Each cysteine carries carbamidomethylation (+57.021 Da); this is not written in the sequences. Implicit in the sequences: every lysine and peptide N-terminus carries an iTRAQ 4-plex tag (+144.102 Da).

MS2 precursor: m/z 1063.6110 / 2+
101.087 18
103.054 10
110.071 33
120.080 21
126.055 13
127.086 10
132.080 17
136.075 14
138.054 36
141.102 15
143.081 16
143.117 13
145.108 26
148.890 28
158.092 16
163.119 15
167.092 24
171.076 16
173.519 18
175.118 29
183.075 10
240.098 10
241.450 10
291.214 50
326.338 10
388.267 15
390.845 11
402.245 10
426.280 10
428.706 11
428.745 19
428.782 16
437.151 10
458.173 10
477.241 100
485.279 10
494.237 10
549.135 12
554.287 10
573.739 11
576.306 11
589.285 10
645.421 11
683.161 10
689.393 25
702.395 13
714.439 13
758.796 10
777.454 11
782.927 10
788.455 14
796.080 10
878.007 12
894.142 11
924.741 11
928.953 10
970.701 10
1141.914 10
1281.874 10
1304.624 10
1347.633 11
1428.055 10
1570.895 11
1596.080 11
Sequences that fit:
1. LDKSQIHDIVLVGGSTR 90%
Formula: C87[13C]6H160N26[15N]2O28
Theoretical neutral mass: 2125.2099 Da
Explained intensity: 28%
Bond coverage: 6 of 16
Protein match: Heat shock cognate 71 kDa protein (HSPA8, P11142)
Protein positions: 326-342
Organism: Homo sapiens
Neutral mass: 2125.207 Da
Order not shown by the fragments: L1-K3, S4-I9, G13-T16
Labelled peaks:
- 110.071: immonium H
- 145.108: tag ion
- 158.092: y1-17
- 175.118: y1
- 477.241: y5
- 494.237: internal QIHD
- 576.306: y6
- 645.421: b3
- 689.393: y7
- 714.439: b4-18
- 788.455: y8

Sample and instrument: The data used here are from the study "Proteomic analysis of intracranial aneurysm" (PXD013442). Species sampled: Homo sapiens. Experimental condition: material: brain vessel tissue; groups in itraq mix: control and three intracranial aneurysm subgroups (pooled). Protein cleavage by trypsin. The measurements used LTQ Orbitrap as the mass spectrometer and HCD for fragmentation.